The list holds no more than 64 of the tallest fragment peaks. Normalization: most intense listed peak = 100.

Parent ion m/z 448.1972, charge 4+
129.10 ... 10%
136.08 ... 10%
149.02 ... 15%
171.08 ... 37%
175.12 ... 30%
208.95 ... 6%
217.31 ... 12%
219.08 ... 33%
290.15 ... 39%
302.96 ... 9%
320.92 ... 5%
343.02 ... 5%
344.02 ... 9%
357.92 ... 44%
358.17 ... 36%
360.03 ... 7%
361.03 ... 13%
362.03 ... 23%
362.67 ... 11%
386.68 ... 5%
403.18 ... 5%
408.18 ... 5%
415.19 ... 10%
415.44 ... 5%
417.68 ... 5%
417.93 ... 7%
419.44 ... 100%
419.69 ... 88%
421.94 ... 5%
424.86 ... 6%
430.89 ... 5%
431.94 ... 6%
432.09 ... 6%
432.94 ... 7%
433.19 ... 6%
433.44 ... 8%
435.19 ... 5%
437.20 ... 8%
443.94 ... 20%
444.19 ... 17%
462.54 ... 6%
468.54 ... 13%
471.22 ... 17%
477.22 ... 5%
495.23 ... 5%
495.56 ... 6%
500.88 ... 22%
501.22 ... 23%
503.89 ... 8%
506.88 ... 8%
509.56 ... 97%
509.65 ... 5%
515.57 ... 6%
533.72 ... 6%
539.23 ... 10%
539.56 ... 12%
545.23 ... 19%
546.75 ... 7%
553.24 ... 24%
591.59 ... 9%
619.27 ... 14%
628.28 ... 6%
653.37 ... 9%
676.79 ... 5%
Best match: DMDRYGGRDRYDDR
Est. probability: 90%
Calculated monoisotopic mass: 1788.7598 Da | Precursor mass error: -0.1 ppm | Cleavages seen: 9 of 13 | Source protein: Eukaryotic translation initiation factor 4B (EIF4B, P23588) | Location: 248-261 | Taxon: Homo sapiens | Neutral mass: 1788.760 Da | Order not fixed by the main ion series: Y5-D9
Interpreted peaks: 136.08 is immonium Y | 175.12 is y1 | 219.08 is a2 | 290.15 is y2 | 357.92 is y11^4 | 358.17 is y11^4 isotope | 362.67 is y5^2 | 386.68 is y12^4 | 408.18 is b10^3 | 419.44 is y13^4 | 419.69 is y13^4 isotope | 424.86 is y10^3 | 443.94 is p-NH3^4 | 444.19 is p-NH3^4 isotope | 462.54 is b11^3 | 500.88 is b12^3 | 501.22 is b12^3 isotope | 533.72 is b9^2 | 539.23 is b13^3 | 539.56 is b13^3 isotope | 546.75 is y9-NH3^2 | 628.28 is y10-NH3^2

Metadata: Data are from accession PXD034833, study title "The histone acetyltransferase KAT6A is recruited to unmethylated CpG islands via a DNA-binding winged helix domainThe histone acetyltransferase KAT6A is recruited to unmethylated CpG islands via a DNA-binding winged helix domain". Organism(s): Homo sapiens. Sample conditions: strain: HEK293; material: cells; extract: FLAG immunoprecipitation. Digestion was done with trypsin. Setup: Q Exactive HF, HCD.